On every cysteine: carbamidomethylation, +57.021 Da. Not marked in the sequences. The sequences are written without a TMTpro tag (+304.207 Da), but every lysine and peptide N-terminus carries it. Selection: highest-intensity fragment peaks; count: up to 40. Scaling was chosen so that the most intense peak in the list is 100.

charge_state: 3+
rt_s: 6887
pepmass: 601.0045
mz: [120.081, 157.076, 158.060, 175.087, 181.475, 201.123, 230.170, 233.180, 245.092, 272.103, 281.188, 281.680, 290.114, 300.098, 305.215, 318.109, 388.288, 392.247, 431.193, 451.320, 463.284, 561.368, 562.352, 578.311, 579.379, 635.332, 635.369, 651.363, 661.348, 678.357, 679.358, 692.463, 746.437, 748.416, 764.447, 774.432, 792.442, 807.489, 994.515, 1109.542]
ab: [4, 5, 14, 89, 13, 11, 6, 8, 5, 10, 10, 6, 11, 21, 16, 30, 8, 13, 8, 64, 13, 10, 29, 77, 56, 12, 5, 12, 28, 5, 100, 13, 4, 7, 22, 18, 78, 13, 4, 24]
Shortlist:
  SADTLW[Oxidation]DIQK, 0.90
Modified residues: oxidation on W6
Cleavages seen: 9 of 9
Observed mass: 1799.992 Da
Order taken from the database: none
Peak assignments:
- b(4), 679.36
- b(5), 792.44
- b(3), 578.31
- y(1), 451.32
- y(2), 579.38
- W[Oxidation]D internal, 318.11
- y(2)-NH3, 562.35
- b(4)-H2O, 661.35
- b(7), 1109.54
- a(5), 764.45
- b(5)-H2O, 774.43
- whole tag, 305.22
- y(4), 807.49
- b(1), 392.25
- y(3), 692.46
- b(2), 463.28
- a(4), 651.36
- W[Oxidation]D-CO internal, 290.11
- y(2)-H2O, 561.37
- LW[Oxidation]D internal, 431.19
- y(2)-NH3++, 281.68
- b(6), 994.52

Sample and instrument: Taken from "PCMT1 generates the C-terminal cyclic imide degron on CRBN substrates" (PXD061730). The study covers Homo sapiens and Mus musculus. Conditions of this sample: run type: fraction series; material: hippocampus; tmt channels: wild type and Crbn knockout mice (4 each); fraction: 10. Digestion protease: trypsin. Note that the data were acquired on Orbitrap Eclipse with HCD fragmentation.